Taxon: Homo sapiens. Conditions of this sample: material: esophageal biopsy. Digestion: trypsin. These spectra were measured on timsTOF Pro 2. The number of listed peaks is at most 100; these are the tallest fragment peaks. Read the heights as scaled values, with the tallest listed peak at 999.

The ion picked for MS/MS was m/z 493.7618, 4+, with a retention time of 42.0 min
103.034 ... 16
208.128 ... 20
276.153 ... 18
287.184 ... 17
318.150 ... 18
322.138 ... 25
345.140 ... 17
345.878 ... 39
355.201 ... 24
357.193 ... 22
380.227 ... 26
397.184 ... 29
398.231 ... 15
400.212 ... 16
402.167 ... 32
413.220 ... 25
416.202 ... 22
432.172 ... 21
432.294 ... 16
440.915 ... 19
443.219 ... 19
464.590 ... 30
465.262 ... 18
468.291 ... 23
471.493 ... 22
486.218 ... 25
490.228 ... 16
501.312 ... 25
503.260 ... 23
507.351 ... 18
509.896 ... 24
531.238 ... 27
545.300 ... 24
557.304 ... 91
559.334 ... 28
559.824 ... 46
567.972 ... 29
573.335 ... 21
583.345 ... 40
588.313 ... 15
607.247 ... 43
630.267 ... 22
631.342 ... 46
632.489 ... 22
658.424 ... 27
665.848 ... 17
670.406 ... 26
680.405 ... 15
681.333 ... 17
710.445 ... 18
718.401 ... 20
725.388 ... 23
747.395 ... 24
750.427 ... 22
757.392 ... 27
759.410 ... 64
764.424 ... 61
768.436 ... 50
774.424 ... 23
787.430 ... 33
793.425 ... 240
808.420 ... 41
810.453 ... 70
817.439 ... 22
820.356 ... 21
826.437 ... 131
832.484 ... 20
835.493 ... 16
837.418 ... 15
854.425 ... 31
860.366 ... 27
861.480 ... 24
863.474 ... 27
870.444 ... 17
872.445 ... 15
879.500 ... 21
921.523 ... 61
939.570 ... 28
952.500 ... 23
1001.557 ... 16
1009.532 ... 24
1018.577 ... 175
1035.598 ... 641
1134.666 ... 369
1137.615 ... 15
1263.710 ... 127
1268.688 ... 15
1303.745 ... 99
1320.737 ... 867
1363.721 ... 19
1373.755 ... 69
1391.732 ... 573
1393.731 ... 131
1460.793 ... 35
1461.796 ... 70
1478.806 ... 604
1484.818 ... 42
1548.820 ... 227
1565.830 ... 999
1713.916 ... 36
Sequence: ATSFSSAGEVPKPRPPSTR, probability 99%
Elemental formula: C85H138N26O28
Precursor error: +0.4 ppm
Matched intensity: 62%
Cleavages seen: 9 of 18
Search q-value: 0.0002
Source protein: Zinc finger protein 185 (ZNF185, O15231)
Taxon: Homo sapiens
Peaks accounted for: 322.138 int(SFS); 345.140 int(SAGE); 440.915 y12^3+; 443.219 y4-17; 464.590 y13^3+; 557.304 y5; 793.425 y7-17; 810.453 y7; 921.523 y8-17; 1018.577 y9-17; 1035.598 y9; 1134.666 y10; 1263.710 y11; 1320.737 y12; 1373.755 y13-18; 1460.793 y14-18; 1478.806 y14; 1548.820 y15-17; 1565.830 y15